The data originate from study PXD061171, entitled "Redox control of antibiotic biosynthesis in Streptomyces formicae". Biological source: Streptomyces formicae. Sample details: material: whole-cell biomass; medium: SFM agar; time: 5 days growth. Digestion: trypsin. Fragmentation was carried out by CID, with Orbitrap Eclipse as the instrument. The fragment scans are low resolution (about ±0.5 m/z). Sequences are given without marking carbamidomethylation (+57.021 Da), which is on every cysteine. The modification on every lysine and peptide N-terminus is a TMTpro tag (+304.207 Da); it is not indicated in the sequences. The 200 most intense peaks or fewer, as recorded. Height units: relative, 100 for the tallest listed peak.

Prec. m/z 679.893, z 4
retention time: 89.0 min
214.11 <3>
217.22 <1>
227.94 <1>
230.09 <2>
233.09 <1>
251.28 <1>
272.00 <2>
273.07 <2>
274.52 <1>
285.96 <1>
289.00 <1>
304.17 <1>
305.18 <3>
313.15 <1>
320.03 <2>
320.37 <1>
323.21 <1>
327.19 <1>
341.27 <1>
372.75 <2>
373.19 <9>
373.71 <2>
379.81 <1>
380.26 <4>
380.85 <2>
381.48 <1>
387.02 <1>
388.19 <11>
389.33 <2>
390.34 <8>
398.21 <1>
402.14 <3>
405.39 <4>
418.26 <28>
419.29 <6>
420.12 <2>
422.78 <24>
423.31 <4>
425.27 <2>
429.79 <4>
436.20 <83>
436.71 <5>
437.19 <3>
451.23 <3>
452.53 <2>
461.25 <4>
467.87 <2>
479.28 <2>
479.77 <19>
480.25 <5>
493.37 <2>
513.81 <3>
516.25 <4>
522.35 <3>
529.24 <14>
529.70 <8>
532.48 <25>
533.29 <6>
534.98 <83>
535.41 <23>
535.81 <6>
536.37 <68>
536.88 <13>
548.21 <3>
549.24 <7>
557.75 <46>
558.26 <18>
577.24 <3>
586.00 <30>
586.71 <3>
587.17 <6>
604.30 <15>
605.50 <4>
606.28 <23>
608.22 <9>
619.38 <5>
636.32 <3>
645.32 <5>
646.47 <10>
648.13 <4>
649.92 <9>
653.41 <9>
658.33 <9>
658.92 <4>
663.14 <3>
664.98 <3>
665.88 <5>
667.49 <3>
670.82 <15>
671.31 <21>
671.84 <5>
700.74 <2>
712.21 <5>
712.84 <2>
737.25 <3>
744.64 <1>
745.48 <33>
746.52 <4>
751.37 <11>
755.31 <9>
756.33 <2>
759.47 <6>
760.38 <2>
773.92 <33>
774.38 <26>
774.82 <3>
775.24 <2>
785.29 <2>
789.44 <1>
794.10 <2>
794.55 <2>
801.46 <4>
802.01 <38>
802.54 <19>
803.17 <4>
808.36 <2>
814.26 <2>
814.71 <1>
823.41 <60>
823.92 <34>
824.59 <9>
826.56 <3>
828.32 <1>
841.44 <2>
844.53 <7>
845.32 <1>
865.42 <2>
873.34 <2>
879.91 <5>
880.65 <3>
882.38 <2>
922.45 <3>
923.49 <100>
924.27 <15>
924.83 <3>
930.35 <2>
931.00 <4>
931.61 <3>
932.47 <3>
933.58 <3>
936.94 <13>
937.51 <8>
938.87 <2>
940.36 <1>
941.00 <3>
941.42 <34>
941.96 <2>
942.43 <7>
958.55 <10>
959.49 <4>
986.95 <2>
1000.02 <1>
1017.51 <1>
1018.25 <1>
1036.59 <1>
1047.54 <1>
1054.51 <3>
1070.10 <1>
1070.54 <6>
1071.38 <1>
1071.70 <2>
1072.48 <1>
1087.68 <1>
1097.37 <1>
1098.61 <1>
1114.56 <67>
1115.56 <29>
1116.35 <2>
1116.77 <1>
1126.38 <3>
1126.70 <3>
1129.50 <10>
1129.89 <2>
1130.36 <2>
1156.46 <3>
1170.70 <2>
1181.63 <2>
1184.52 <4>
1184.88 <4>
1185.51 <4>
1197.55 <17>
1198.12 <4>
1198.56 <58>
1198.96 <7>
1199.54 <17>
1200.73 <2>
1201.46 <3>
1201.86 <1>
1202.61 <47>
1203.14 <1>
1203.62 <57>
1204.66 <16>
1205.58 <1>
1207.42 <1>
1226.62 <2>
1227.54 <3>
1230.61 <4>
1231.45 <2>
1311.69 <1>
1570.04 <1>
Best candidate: LDLVVNIVKPSGVDDPNSAR, probability 99%
Molecular formula: C107[13C]14H204N28[15N]4O37; Bond coverage: 9 of 19; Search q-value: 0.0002; Protein: VCBS repeat-containing protein (KY5_8032c, A0A291QMH7); Taxon: Streptomyces formicae; Observed mass: 2715.543 Da
What each peak is:
536.37: b7++
1114.56: y11
823.41: y13++
557.75: y11++
802.01: b9++
745.48: b4
773.92: y12++
586.00: b8++
1115.56: y11 isotope
418.26: b1
774.38: y7
422.78: b5++
479.77: b6++
936.94: y15++
646.47: b3
958.55: b6
373.19: b4++
658.33: y16+++
390.34: a1
844.53: b5
419.29: b1 isotope
959.49: b6 isotope
746.52: b4 isotope
826.56: b5-H2O